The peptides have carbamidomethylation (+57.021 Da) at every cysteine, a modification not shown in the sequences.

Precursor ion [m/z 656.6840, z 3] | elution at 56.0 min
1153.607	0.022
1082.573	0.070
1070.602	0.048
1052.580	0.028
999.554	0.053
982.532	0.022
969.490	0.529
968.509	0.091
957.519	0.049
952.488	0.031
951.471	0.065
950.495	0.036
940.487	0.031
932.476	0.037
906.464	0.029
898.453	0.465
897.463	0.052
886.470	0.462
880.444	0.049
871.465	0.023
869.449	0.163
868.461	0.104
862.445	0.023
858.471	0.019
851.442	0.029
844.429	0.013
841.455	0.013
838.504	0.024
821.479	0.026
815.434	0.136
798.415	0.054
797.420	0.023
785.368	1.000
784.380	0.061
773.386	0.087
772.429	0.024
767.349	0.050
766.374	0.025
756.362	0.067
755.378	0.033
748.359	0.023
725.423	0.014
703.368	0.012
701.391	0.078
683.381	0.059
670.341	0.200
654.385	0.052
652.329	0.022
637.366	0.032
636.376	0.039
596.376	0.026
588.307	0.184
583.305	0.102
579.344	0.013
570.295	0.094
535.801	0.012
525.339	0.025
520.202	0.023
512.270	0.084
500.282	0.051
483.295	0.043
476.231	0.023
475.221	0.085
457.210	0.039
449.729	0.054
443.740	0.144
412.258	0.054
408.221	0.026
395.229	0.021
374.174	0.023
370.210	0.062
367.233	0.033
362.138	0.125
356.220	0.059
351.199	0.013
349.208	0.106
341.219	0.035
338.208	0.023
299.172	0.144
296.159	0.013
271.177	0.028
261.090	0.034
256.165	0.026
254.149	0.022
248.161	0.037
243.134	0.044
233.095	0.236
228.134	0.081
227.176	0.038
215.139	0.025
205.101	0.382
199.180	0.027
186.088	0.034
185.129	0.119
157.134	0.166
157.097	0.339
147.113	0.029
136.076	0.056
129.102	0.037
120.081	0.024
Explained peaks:
y1 +K: 147.113
y2 +T: 248.161
y3 +T: 349.208
y4 +Y: 512.270
y5 +A: 583.305
y6 +S: 670.341
y7 +N(deam): 785.368
y8 +I: 898.453
y8++: 449.729
y9 +A: 969.490
y10 +I: 1082.573
y11 +A: 1153.607
b2 +TM: 233.095
b3 +E: 362.138
b4 +L: 475.221
b5 +L: 588.307
b6 +I: 701.391
b7 +N: 815.434
b8 +A: 886.470
b9 +I: 999.554
y1-H2O: 129.102
y6-H2O: 652.329
y8-H2O: 880.444
y9-H2O: 951.471
b4-H2O: 457.210
b5-H2O: 570.295
b6-H2O: 683.381
b7-H2O: 797.420
b8-NH3: 869.449
b9-NH3: 982.532
b10-H2O: 1052.580
a2: 205.101
a8: 858.471
AI-CO internal: 157.134
AI internal: 185.129
NA internal: 186.088
LL-CO internal: 199.180
EL-CO internal: 215.139
LL internal: 227.176
IN internal: 228.134
EL internal: 243.134
AIA internal: 256.165
ME internal: 261.090
INA internal: 299.172
ELL-H2O internal: 338.208
LIN internal: 341.219
ELL internal: 356.220
NAIA internal: 370.210
MEL internal: 374.174
LINA internal: 412.258
Imm-Y: 136.076
Sequence: TMELLINAIAIN(deam)SAYTTK
Confidence: secure
Calculated monoisotopic mass: 1967.0285 Da
Mass error: +0.8 ppm
Bonds covered: 16 of 17
Observed mass: 1967.030 Da

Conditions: Organism of origin: Homo sapiens. The digest was prepared with trypsin. Which fragmentation method? HCD.